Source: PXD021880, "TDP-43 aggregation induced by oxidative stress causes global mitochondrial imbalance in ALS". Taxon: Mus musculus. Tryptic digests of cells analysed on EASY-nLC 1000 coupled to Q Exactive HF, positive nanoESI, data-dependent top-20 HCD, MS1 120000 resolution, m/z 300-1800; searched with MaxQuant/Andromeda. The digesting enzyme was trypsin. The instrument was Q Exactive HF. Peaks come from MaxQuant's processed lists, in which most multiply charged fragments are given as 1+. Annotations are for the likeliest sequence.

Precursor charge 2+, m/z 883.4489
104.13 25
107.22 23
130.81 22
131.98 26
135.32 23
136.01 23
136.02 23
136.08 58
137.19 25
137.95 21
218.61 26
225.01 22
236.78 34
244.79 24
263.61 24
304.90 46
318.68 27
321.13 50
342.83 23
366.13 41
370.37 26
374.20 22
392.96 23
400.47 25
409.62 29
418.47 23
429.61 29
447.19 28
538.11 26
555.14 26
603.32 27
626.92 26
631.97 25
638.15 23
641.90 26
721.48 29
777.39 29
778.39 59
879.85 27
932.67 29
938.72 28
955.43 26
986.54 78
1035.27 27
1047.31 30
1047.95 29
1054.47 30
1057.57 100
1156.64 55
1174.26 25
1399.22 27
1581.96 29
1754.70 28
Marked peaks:
| m/z | ion |
|---|---|
| 603.32 | y4 |
| 986.54 | y8 |
| 1057.57 | y9 |
| 1156.64 | y10 |
| 366.13 | b3 |
| 447.19 | int. SDMI |
| 136.08 | immonium Y |
Putative peptide: YSDMIVAAIQAEK[+57.0215]NR
Match confidence: long shot
Other possibilities: YSDMIVAAIQAE[+57.0215]KNR (long shot)
These differ only in where the modification sits.